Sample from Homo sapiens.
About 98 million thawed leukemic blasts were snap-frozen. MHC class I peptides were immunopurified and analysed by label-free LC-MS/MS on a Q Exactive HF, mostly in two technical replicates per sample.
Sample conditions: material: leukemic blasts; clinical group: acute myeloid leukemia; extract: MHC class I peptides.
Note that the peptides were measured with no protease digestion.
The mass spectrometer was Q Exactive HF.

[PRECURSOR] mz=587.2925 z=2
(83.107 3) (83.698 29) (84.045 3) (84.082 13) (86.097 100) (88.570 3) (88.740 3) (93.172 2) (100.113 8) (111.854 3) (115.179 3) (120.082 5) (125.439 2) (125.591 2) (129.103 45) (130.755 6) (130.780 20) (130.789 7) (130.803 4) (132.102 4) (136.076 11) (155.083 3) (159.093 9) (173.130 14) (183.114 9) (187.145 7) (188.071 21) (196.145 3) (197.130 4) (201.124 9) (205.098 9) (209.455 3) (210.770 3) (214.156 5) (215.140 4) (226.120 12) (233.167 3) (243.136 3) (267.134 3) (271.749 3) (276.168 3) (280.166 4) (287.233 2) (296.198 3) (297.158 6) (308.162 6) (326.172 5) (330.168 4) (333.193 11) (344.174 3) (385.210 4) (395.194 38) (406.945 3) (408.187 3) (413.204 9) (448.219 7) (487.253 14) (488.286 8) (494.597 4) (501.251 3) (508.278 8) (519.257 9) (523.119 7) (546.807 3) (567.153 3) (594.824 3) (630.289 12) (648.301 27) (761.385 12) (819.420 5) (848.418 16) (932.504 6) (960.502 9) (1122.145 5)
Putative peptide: (pyro)-QTLSLEADKW 99%
Chemical formula: C53H80N12O18
Calculated monoisotopic mass: 1172.5714 Da
Explained intensity: 53%
Bonds covered: 7 of 9
Source protein: Tyrosine-protein kinase JAK3 (JAK3, P52333)
Neutral mass: 1172.570 Da
Residues whose order the peaks leave open: Q1-L3
Marked peaks: a1 = 84.05, imm(K-NH3) = 84.08, imm(L/I) = 86.10, imm(W) = 159.09, int. LS-CO = 173.13, int. LS-H2O = 183.11, int. TL-CO = 187.15, int. TL-H2O = 197.13, int. LS = 201.12, y1 = 205.10, int. TL = 215.14, int. LE = 243.14, b3-H2O = 308.16, b3 = 326.17, int. SLE = 330.17, y2 = 333.19, a4 = 385.21, b4-H2O = 395.19, b4 = 413.20, y3 = 448.22, y4-H2O = 501.25, b5-H2O = 508.28, y4 = 519.26, y5-H2O = 630.29, y5 = 648.30, y6 = 761.39, y7 = 848.42